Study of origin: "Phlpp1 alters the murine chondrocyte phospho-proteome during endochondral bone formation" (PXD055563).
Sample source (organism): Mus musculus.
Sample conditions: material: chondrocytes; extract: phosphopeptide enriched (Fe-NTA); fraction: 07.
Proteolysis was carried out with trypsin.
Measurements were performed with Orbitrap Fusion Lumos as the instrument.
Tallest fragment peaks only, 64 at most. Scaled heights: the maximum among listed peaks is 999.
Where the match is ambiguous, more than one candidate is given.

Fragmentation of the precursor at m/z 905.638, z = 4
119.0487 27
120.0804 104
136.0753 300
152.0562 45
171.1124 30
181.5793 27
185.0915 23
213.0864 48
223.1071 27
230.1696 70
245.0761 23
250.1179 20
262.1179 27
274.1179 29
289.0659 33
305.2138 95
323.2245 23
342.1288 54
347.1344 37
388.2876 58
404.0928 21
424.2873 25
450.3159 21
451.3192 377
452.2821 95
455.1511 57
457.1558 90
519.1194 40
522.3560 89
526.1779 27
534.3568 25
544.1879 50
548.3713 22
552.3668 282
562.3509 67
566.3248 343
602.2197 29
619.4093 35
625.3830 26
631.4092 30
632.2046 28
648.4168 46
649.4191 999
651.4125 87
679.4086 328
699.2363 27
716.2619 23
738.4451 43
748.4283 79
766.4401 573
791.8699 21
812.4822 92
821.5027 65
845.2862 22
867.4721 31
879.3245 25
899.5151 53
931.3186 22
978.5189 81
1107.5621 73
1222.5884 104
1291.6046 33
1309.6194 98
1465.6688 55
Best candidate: (+304.21)-FNISPDEDSSS(+79.97)YS(+79.97)SNSDFNYSYPTK(+304.21) (prob. 0.10) / (+304.21)-FNISPDEDSS(+79.97)SYS(+79.97)SNSDFNYSYPTK(+304.21) (prob. 0.05) / (+304.21)-FNISPDEDSSS(+79.97)YSS(+79.97)NSDFNYSYPTK(+304.21) (prob. 0.05) / (+304.21)-FNISPDEDSSS(+79.97)YSSNS(+79.97)DFNYSYPTK(+304.21) (prob. 0.05) / none of these (prob. 0.75)
Peak annotations (best match):
120.0804 → imm. F
136.0753 → imm. Y
185.0915 → int. SP
213.0864 → int. PD
245.0761 → int. DE
262.1179 → int. FN
305.2138 → whole tag
342.1288 → int. PDE
424.2873 → a1
451.3192 → y1
452.2821 → b1
457.1558 → int. PDED
534.3568 → y2-H2O
544.1879 → int. PDEDS
552.3668 → y2
566.3248 → b2
631.4092 → y3-H2O
649.4191 → y3
651.4125 → a3
679.4086 → b3
738.4451 → a4
748.4283 → b4-H2O
766.4401 → b4
812.4822 → y4
899.5151 → y5
978.5189 → b6
1107.5621 → b7
1222.5884 → b8
1291.6046 → b9-H2O
1309.6194 → b9
1465.6688 → b11-H3PO4